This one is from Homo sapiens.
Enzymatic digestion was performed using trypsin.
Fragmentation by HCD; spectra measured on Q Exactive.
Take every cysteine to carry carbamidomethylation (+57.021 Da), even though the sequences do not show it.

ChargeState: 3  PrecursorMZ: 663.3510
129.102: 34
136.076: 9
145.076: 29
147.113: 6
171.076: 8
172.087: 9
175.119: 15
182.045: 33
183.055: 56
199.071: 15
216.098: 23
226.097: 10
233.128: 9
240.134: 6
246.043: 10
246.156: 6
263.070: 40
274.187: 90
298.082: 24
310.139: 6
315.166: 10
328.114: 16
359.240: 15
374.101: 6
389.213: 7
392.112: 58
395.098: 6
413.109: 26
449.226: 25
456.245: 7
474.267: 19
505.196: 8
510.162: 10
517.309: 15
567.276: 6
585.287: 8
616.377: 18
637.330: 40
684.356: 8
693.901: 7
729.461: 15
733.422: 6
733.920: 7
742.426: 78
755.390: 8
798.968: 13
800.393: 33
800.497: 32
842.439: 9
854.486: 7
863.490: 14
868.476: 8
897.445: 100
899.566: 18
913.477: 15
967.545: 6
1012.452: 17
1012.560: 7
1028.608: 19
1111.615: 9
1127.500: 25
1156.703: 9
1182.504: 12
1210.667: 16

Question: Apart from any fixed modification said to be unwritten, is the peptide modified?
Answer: Yes, specifically oxidation on M2.

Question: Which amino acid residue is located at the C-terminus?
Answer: R, arginine.

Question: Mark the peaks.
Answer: 175.119 y1 +R; 274.187 y2 +V; 389.213 y3 +D; 517.309 y4 +K; 616.377 y5 +V; 729.461 y6 +L; 800.497 y7 +A; 899.566 y8 +V; 1028.608 y9 +E; 1156.703 y10 +K; 693.901 y12^2 +TE; 742.426 y13^2 +P; 798.968 y14^2 +L; 863.490 y15^2 +E; 263.070 b2 +DM[Oxidation]; 392.112 b3 +E; 505.196 b4 +L; 733.422 y13-H2O^2; 733.920 y13-NH3^2; 854.486 y15-H2O^2; 199.071 b2-CH4SO; 328.114 b3-CH4SO; 374.101 b3-H2O; 456.245 int(PTEK); 585.287 int(PTEKE); 684.356 int(PTEKEV)

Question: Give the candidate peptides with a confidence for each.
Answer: DM[Oxidation]ELPTEKEVALVKDVR (high)
Looks chimeric with: SQVVAGTNYFIK (2+, m/z 663.86): 147.113 y1; 216.098 b2; 315.166 b3; 842.439 y7; 913.477 y8; 1111.615 y10